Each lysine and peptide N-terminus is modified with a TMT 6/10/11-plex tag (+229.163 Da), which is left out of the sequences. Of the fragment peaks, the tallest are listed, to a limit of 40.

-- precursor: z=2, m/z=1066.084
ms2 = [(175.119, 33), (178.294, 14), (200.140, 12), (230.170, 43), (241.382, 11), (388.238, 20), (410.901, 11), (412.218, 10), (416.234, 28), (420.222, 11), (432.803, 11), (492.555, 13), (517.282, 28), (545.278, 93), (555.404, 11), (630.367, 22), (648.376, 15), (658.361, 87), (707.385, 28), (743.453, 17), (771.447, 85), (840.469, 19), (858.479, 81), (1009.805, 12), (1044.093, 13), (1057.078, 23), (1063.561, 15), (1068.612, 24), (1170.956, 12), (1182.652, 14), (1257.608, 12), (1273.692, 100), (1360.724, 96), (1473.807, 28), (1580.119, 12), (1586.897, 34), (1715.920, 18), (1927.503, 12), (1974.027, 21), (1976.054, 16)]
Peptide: GEELLSPLNLEQAAYVR (99%)
PTMs: only the fixed ones
Elemental formula: C92[13C]4H156N23[15N]O30
Intensity explained: 82%
Cleavages seen: 9 of 16
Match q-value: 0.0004
Assigned peaks:
* 175.119 = y1
* 230.170 = cleaved tag
* 388.238 = a2
* 412.218 = int. SPLN
* 416.234 = b2
* 420.222 = y3-NH3
* 517.282 = a3
* 545.278 = b3
* 630.367 = a4
* 658.361 = b4
* 707.385 = y6
* 743.453 = a5
* 771.447 = b5
* 840.469 = b6-H2O
* 858.479 = b6
* 1057.078 = prec-H2O++
* 1063.561 = y9
* 1068.612 = b8
* 1182.652 = b9
* 1273.692 = y11
* 1360.724 = y12
* 1473.807 = y13
* 1586.897 = y14
* 1715.920 = y15

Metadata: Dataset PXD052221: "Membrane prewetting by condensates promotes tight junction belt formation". Sample species: Canis lupus familiaris. Recorded for this sample: strain: MDCK-II. Digestion protease: trypsin. Data acquired on Orbitrap Fusion Lumos.